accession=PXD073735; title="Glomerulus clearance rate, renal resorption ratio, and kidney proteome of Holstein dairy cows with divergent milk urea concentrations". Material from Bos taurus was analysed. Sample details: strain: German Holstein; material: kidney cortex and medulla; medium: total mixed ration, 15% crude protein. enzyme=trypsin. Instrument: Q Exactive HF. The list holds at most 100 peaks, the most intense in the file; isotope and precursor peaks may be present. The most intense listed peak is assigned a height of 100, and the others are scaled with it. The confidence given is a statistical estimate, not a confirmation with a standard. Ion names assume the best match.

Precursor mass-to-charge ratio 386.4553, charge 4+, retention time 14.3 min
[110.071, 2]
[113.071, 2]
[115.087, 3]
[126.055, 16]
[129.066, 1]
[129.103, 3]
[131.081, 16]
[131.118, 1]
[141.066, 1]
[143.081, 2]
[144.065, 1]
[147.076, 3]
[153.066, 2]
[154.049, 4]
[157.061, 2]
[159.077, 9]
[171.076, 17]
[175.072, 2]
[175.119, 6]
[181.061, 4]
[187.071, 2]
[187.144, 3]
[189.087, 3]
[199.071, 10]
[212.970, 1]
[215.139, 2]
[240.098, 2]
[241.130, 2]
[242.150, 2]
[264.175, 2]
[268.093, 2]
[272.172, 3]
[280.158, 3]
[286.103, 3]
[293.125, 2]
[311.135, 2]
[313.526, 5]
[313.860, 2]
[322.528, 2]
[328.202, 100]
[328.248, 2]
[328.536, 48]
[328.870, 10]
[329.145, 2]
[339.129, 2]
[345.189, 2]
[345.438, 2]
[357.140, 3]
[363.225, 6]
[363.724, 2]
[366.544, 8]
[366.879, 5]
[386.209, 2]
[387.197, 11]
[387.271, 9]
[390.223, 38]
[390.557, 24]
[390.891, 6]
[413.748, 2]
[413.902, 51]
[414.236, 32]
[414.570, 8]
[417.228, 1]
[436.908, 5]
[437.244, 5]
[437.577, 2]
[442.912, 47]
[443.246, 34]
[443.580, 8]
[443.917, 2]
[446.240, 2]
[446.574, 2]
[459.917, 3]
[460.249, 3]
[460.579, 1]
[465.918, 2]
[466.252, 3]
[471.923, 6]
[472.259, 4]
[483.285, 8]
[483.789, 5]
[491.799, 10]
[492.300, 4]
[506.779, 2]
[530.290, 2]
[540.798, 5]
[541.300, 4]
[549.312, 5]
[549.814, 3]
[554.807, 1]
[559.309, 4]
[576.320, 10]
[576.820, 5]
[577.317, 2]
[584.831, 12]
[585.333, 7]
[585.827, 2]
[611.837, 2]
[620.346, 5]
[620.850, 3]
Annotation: 115.087 (int AA-CO); 131.081 (int SA-CO); 141.066 (int SA-H2O); 143.081 (int AA); 147.076 (int SS-CO); 157.061 (int SS-H2O); 159.077 (int SA); 175.072 (int SS); 175.119 (y1); 187.071 (int AD); 189.087 (a2); 199.071 (b2-H2O); 264.175 (y4²⁺); 272.172 (y2); 286.103 (b3-H2O); 328.202 (y8³⁺); 328.536 (y8³⁺ M+1); 328.870 (y8³⁺ M+2); 357.140 (b4-H2O); 363.225 (y6²⁺); 363.724 (y6²⁺ M+1); 366.544 (y9³⁺); 366.879 (y9³⁺ M+1); 390.223 (y10³⁺); 390.557 (y10³⁺ M+1); 390.891 (y10³⁺ M+2); 413.902 (y11³⁺); 414.236 (y11³⁺ M+1); 414.570 (y11³⁺ M+2); 442.912 (y12³⁺); 443.246 (y12³⁺ M+1); 443.580 (y12³⁺ M+2); 443.917 (y12³⁺ M+3); 471.923 (y13³⁺); 472.259 (y13³⁺ M+1); 483.285 (y8-NH3²⁺); 483.789 (y8-NH3²⁺ M+1); 491.799 (y8²⁺); 492.300 (y8²⁺ M+1); 540.798 (y9-NH3²⁺); 541.300 (y9-NH3²⁺ M+1); 549.312 (y9²⁺); 549.814 (y9²⁺ M+1); 576.320 (y10-NH3²⁺); 576.820 (y10-NH3²⁺ M+1); 577.317 (y10-NH3²⁺ M+2); 584.831 (y10²⁺); 585.333 (y10²⁺ M+1); 611.837 (y11-NH3²⁺); 620.346 (y11²⁺); 620.850 (y11²⁺ M+1)
Call: ESSAADTRPTVRPR
Est. probability: 0.99
Calculated mass: 1541.7910 Da | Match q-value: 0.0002 | Order not shown by the fragments: T7-R8, P9-T10, V11-R12